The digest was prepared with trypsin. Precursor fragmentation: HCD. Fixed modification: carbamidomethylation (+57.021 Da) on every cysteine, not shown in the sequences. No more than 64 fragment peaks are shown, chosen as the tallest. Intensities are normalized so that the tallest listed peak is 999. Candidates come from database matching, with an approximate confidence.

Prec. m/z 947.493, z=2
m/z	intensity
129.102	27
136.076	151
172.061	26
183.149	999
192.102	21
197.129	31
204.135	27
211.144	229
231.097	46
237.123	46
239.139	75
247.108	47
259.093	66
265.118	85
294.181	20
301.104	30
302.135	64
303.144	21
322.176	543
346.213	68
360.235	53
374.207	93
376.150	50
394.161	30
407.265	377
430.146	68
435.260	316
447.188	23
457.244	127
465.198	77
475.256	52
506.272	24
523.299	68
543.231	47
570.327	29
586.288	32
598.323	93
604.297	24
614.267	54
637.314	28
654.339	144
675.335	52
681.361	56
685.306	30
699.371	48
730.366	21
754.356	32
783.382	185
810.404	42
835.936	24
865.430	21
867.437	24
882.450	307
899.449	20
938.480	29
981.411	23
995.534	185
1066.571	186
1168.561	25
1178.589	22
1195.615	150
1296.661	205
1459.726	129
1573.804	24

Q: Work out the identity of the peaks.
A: 204.135: y2+, 360.235: y3+, 523.299: y4+, 654.339: y5+, 783.382: y6+, 882.450: y7+, 995.534: y8+, 1066.571: y9+, 1195.615: y10+, 1296.661: y11+, 1459.726: y12+, 730.366: y12++, 322.176: b3+, 435.260: b4+, 598.323: b5+, 699.371: b6+, 899.449: b8+, 129.102: y1-H2O+, 506.272: y4-NH3+, 637.314: y5-NH3+, 865.430: y7-NH3+, 1178.589: y10-NH3+, 681.361: b6-H2O+, 810.404: b7-H2O+, 197.129: a2+, 294.181: a3+, 407.265: a4+, 570.327: a5+, 938.480: prec-H2O++, 183.149: int. LP-CO, 211.144: int. LP, 231.097: int. TE, 237.123: int. YT-CO, 247.108: int. YT-H2O, 265.118: int. YT, 302.135: int. TEA, 374.207: int. PIY, 376.150: int. YTE-H2O, 394.161: int. YTE, 465.198: int. YTEA, 475.256: int. PIYT, 604.297: int. PIYTE, 675.335: int. PIYTEA, 136.076: imm(Y)

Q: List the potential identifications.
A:
- (-17.03)-QLPIYTEAIVEMYRGK: firm

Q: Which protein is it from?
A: Myosin-14 (Myh14, Q6URW6), residues 146 to 161.

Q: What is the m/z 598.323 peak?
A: The peak at m/z 598.323 is the ion b5+, which here means the first 5 residues (QLPIY), charge 1+.

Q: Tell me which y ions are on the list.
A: y2, y3, y4, y5, y6, y7, y8, y9, y10, y11 and y12.